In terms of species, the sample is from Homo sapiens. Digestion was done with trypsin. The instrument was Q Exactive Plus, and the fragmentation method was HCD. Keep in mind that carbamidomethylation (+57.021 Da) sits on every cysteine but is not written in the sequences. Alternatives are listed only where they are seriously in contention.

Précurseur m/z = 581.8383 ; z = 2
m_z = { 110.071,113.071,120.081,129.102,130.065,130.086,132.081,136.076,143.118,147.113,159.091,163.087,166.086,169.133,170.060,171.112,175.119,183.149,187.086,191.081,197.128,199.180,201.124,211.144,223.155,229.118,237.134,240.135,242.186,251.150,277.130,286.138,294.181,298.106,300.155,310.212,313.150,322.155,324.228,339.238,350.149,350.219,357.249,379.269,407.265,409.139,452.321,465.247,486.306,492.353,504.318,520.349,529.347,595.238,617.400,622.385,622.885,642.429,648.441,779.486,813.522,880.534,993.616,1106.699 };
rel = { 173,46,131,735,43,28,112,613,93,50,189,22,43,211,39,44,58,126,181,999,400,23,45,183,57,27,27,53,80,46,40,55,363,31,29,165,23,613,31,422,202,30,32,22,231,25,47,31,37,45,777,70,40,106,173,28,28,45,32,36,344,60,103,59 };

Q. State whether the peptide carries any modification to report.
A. None.

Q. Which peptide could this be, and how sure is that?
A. {"YWPVIPLKF": 0.99}

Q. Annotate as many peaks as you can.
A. 120.081 is Imm-F; 136.076 is Imm-Y; 159.091 is Imm-W; 166.086 is y1; 169.133 is PV-CO internal; 183.149 is IP-CO internal; 197.128 is PV internal; 211.144 is IP internal; 242.186 is LK internal; 294.181 is y2; 310.212 is PVI internal; 322.155 is a2; 324.228 is IPL internal; 339.238 is PLK internal; 350.149 is b2; 407.265 is y3; 452.321 is IPLK internal; 486.306 is y4-H2O; 504.318 is y4; 520.349 is PVIPL internal; 617.400 is y5; 648.441 is PVIPLK internal; 813.522 is y7
Likely also present: VADLVHILTHLQLLR [z=3] - 171.112 is b2; 175.119 is y1; 286.138 is b3; 529.347 is y4; 642.429 is y5; 779.486 is y6; 880.534 is y7; 993.616 is y8; 1106.699 is y9